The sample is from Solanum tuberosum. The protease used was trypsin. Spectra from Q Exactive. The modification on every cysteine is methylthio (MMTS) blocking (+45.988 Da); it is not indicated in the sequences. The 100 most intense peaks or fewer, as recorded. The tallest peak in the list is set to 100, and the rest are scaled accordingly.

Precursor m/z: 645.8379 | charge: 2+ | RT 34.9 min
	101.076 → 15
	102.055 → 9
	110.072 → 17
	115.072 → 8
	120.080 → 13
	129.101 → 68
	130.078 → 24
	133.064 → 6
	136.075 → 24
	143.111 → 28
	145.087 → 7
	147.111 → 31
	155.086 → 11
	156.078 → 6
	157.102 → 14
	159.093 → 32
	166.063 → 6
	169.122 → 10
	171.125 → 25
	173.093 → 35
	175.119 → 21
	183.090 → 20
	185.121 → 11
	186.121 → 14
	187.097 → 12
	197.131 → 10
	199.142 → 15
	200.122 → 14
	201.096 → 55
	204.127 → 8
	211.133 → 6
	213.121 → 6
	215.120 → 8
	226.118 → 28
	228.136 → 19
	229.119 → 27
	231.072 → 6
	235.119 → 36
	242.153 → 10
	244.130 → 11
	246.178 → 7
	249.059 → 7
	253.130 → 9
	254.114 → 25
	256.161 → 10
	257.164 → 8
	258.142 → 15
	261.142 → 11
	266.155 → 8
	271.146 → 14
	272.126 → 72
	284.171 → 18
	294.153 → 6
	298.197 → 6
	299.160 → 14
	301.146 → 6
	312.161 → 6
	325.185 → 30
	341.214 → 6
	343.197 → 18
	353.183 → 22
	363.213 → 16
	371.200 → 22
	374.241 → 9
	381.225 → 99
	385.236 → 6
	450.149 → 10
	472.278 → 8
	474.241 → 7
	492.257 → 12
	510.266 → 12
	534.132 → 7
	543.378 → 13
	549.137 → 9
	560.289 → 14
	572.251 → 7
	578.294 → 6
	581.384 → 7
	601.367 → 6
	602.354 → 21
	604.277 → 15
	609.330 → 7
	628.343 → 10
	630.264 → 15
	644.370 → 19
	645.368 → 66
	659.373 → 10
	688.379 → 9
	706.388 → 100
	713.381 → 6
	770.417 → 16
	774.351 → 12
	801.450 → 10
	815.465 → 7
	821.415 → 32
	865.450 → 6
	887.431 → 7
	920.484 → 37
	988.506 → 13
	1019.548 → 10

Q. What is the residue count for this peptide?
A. 12 residues in total.

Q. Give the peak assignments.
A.
706.388 → y6
381.225 → y3
272.126 → b3
129.101 → y1-H2O
920.484 → y8
173.093 → a2
821.415 → y7
147.111 → y1
254.114 → b3-H2O
353.183 → b4-H2O
284.171 → y2
110.072 → immonium H
363.213 → y3-H2O
492.257 → y4-H2O
510.266 → y4
244.130 → a3
1019.548 → y9
688.379 → y6-H2O
102.055 → a1
609.330 → y5

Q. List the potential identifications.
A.
- EAAVVDPVEPHK | high

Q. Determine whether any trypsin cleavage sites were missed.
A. None were missed.

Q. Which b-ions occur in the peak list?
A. b3.

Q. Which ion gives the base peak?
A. It is y6 at m/z 706.388: the last 6 residues (PVEPHK), charge 1+.